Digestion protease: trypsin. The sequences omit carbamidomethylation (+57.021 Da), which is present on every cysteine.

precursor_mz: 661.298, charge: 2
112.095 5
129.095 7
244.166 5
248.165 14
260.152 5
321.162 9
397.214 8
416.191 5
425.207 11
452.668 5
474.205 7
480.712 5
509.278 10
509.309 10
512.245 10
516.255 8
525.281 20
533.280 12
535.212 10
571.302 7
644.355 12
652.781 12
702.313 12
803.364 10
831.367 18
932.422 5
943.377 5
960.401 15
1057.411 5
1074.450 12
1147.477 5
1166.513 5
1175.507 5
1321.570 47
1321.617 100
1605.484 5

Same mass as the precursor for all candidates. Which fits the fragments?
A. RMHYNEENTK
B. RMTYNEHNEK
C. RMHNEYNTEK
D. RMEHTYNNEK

Option A. Matched fragment ions of the b and y series: 8 for A, 2 for B, 3 for C and 2 for D.

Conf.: high, 99%
Fragment ions:
248.165: y2
425.207: b3
702.313: b5
831.367: b6
416.191: b6^2+
960.401: b7
480.712: b7^2+
1074.450: b8
1175.507: b9
1147.477: y9-18
943.377: b7-17
1057.411: b8-17
260.152: a2
397.214: a3
803.364: a6
652.781: parent-17^2+
1321.617: parent